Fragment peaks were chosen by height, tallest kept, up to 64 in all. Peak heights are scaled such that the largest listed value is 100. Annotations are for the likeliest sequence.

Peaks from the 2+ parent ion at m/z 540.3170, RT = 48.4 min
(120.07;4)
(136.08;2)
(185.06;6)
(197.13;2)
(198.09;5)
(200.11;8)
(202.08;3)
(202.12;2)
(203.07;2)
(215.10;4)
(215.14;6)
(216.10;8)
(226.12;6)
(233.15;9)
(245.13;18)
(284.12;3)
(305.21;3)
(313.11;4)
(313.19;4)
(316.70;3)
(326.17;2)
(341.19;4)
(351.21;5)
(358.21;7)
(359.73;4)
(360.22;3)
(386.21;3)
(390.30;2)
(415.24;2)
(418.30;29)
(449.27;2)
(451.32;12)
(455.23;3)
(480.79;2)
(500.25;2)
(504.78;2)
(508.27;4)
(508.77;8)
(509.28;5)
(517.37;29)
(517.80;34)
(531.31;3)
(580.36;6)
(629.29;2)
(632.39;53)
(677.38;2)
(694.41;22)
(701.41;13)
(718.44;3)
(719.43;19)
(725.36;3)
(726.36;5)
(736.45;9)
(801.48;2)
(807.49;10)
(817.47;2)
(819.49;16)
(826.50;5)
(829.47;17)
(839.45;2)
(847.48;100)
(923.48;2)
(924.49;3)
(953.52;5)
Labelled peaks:
120.07  y1
233.15  y2
418.30  b1
517.37  b2
632.39  b3
719.43  b4
847.48  b5
215.14  y2-18
701.41  b4-18
829.47  b5-18
390.30  a1
819.49  a5
531.31  p-18^2+
185.06  int DS-18
198.09  int SQ-18
203.07  int DS
215.10  int VD
216.10  int SQ
305.21  whole tag
Top hit: (+304.21)-LVDSQIT
How sure: very high, 99%
Other possibilities: none found
PTMs: a TMTpro tag on the N-terminus; Elemental formula: C41[13C]7H83N9[15N]2O16; Mass error: -0.0 ppm; Matched intensity: 58%; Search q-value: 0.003; Protein: FAST kinase domain-containing protein 4 (Tbrg4, Q91YM4)

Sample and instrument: Sample from Mus musculus. The sample: extract: streptavidin-enriched biotinylated proteins; fraction: fraction 3. Digestion of the proteins employed trypsin. The fragments were produced by HCD.